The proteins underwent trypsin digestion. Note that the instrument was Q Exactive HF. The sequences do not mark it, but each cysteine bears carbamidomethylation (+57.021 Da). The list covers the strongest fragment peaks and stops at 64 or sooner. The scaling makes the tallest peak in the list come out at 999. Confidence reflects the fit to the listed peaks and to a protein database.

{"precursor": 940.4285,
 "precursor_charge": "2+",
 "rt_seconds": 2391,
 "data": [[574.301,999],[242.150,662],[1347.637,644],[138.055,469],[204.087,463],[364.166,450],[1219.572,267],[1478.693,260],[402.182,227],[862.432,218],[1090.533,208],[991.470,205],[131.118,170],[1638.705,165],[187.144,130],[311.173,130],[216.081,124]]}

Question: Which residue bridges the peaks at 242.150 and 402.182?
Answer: Difference 160.032, in line with cysteine (C) with carbamidomethylation (residue mass 160.031).

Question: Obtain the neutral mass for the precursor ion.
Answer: 1878.842 Da, where the mass equals 2 times (m/z − 1.00728).

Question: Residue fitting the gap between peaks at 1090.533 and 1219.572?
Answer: The two peaks differ by 129.039; this matches glutamate (E), residue mass 129.043.

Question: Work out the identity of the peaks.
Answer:
- 364.166: y3 +GCK
- 574.301: y5 +PI
- 862.432: y7 +CK
- 991.470: y8 +E
- 1090.533: y9 +V
- 1219.572: y10 +E
- 1347.637: y12 +GA
- 1478.693: y13 +M
- 1638.705: y14 +C
- 242.150: b2 +LQ
- 402.182: b3 +C

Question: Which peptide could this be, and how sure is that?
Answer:
#1 LQCMGAEVECKPIGCK, confident, 99%

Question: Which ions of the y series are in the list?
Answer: y3, y5, y7, y8, y9, y10, y12, y13 and y14.